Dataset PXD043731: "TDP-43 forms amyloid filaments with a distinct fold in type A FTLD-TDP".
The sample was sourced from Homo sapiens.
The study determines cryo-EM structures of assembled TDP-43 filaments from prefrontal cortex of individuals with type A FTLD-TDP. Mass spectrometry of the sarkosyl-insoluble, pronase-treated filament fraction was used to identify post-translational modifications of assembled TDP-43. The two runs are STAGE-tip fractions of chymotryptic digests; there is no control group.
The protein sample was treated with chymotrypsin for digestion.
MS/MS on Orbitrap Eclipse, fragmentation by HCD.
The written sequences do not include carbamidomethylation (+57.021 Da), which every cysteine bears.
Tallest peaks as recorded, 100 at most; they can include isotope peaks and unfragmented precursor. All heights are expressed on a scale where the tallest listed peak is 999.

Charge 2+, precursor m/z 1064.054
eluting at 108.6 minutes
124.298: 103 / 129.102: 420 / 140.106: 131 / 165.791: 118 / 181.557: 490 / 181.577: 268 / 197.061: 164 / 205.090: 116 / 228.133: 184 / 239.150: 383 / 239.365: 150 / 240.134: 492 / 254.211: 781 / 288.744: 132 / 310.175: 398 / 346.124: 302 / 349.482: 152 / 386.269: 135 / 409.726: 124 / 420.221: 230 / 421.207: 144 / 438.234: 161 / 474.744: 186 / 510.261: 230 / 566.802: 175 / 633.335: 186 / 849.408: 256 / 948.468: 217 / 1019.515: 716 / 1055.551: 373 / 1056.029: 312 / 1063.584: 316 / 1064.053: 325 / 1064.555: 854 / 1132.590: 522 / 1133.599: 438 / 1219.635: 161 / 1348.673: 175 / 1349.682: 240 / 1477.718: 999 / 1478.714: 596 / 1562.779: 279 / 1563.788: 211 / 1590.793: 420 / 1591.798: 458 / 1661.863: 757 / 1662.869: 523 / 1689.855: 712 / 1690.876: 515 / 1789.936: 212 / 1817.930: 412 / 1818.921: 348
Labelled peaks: y(2)+ +KY 310.175, y(3)+ +Q 438.234, b(5)+ 633.335, b(7)+ +SE 849.408, b(8)+ +V 948.468, b(9)+ +A 1019.515, b(9)++ 510.261, b(10)+ +I 1132.590, b(10)++ 566.802, b(11)+ +S 1219.635, b(12)+ +E 1348.673, b(13)+ +E 1477.718, b(14)+ +L 1590.793, b(15)+ +V 1689.855, b(16)+ +Q 1817.930, y(3)-H2O+ 420.221, y(3)-NH3+ 421.207, a(15)+ 1661.863, a(16)+ 1789.936, precursor-NH3++ 1055.551, precursor++ 1064.053, VQ internal 228.133, ESE internal 346.124, b(10)+ isotope 1133.599, b(12)+ isotope 1349.682, b(13)+ isotope 1478.714, b(14)+ isotope 1591.798, a(15)+ isotope 1662.869, b(16)+ isotope 1818.921
ID: RAYLESEVAISEELVQKY, probability 99%
PTMs: none
Formula: C95H151N23O32
Intensity explained: 61%
Cleavages seen: 11 of 17
Precursor neutral mass: 2126.093 Da